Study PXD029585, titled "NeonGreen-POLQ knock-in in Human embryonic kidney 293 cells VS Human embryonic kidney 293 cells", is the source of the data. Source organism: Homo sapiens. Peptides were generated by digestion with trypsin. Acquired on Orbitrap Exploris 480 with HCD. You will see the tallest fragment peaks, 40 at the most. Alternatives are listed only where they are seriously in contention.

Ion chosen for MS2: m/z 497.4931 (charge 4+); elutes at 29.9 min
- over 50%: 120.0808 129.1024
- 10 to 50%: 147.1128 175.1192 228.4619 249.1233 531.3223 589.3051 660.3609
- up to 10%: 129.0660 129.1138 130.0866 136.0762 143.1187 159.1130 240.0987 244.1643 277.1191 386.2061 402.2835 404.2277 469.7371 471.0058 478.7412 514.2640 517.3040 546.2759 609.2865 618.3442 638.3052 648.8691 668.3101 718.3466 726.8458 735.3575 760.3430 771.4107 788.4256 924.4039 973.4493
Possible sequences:
#1 FELQHGTEEQQEEVRK (confidence 0.99)
Mods: none
Calculated monoisotopic mass: 1985.9443 Da
Precursor error: -0.5 ppm
Explained intensity: 65%
Bond coverage: 8 of 15
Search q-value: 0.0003
Source protein: Pre-mRNA-processing factor 6 (PRPF6, O94906)
Residues whose order the peaks leave open: F1-E2, L3-Q4, H5-G6, T7-Q10, V14-R15
Fragment matches: 120.0808 (imm F), 129.1024 (y1-H2O), 129.1138 (imm R), 130.0866 (y1-NH3), 147.1128 (y1), 249.1233 (a2), 277.1191 (b2), 386.2061 (y6-NH3++), 402.2835 (y3), 514.2640 (y8-H2O++), 531.3223 (y4), 638.3052 (y10++), 660.3609 (y5), 726.8458 (y12-NH3++), 735.3575 (y12++), 771.4107 (y6-NH3), 788.4256 (y6), 924.4039 (b8-H2O)